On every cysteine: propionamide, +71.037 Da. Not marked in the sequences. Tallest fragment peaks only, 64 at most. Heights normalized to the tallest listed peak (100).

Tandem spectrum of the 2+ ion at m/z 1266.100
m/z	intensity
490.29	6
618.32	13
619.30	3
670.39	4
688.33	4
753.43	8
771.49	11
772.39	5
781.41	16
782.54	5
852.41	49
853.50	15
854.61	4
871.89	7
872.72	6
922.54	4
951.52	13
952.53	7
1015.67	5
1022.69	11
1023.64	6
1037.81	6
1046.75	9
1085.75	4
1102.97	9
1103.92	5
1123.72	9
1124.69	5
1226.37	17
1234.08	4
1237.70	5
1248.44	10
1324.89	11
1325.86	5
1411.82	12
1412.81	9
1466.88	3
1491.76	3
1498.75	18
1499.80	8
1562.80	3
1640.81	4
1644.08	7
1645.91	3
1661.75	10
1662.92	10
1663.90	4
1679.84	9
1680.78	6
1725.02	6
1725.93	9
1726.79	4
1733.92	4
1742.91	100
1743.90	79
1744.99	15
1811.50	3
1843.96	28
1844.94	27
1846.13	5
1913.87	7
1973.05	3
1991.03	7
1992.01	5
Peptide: YYLTFTPFSSSNTAVAYQWER
Confidence: 0.99
Alternative assignments: none found
Intensity explained: 84%; Bonds covered: 17 of 20; Observed mass: 2530.185 Da
Annotated peaks: 490.29: y3+ +WER; 618.32: y4+ +Q; 781.41: y5+ +Y; 852.41: y6+ +A; 951.52: y7+ +V; 1022.69: y8+ +A; 1123.72: y9+ +T; 1237.70: y10+ +N; 1324.89: y11+ +S; 1411.82: y12+ +S; 1498.75: y13+ +S; 1645.91: y14+ +F; 1742.91: y15+ +P; 871.89: y15++; 1843.96: y16+ +T; 922.54: y16++; 1991.03: y17+ +F; 1046.75: y18++ +T; 1102.97: y19++ +L; 688.33: b5+; 1679.84: b15+; 1913.87: b17+ +AY; 1725.02: y15-H2O+; 1725.93: y15-NH3+; 1973.05: y17-H2O+; 670.39: b5-H2O+; 771.49: b6-H2O+; 1015.67: b8-H2O+; 1491.76: b13-H2O+; 1562.80: b14-H2O+; 1661.75: b15-H2O+; 1733.92: b16-NH3+; 619.30: y4+ iso1; 782.54: y5+ iso1; 853.50: y6+ iso1; 952.53: y7+ iso1; 1023.64: y8+ iso1; 1124.69: y9+ iso1; 1325.86: y11+ iso1; 1412.81: y12+ iso1; 1499.80: y13+ iso1; 1662.92: b15-H2O+ iso1; 1680.78: b15+ iso1; 1726.79: y15-NH3+ iso1; 1743.90: y15+ iso1; 1844.94: y16+ iso1; 1992.01: y17+ iso1

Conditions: The sample: run type: fraction series; organism: Methanosaeta and Candidatus Velamenicoccus archaeovorus (enrichment culture); material: cells; medium: methanogenic medium with limonene as carbon source; extract: 10 000 S pellet (10kS cells); fraction: gel slice 02. The peptides result from digestion with trypsin. Instrument used: LTQ Orbitrap Velos. Fragmentation used: CID. Fragment tolerance: 0.5 m/z.